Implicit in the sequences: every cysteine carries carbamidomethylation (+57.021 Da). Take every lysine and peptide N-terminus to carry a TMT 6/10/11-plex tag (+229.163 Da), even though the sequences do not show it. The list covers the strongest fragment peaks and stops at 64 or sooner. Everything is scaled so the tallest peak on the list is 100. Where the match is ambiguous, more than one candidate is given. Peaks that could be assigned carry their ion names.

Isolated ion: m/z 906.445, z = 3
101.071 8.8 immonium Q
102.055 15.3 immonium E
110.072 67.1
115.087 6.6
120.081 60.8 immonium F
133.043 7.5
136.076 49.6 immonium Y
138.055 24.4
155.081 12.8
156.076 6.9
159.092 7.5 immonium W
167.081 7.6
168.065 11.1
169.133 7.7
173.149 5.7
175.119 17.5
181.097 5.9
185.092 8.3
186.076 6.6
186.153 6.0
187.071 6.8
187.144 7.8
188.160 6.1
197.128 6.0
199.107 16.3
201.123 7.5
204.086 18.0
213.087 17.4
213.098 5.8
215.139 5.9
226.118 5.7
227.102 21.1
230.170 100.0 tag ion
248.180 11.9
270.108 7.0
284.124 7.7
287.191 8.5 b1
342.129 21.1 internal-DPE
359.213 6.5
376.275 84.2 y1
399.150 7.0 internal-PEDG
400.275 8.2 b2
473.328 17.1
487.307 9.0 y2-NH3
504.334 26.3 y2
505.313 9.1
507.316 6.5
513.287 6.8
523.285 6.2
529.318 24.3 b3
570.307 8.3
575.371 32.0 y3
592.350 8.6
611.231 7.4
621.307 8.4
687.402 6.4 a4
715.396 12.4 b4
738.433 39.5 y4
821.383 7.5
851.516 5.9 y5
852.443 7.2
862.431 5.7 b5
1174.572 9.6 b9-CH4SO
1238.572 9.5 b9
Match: GLEWM[+15.9949]GGFDPEDGETIYAQK
Assignment confidence: confident, 99%
Modified residues: oxidation on M5; Calculated mass: 2716.3096 Da; Intensity explained: 55%; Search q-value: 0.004; From protein: Immunoglobulin heavy variable 1-24 (IGHV1-24, A0A0C4DH33); Protein positions: 63-82; Species: Homo sapiens

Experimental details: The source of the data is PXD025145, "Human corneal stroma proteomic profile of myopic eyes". Species sampled: Homo sapiens. Sample conditions: run type: fraction series; material: corneal stroma tissue (surgical lenticule); clinical group: myopia; tmt channels: low myopia (3 pools) and high myopia (3 pools); fraction: fraction 5. The protease here was trypsin. Spectra were acquired by HCD fragmentation; the instrument was Q Exactive.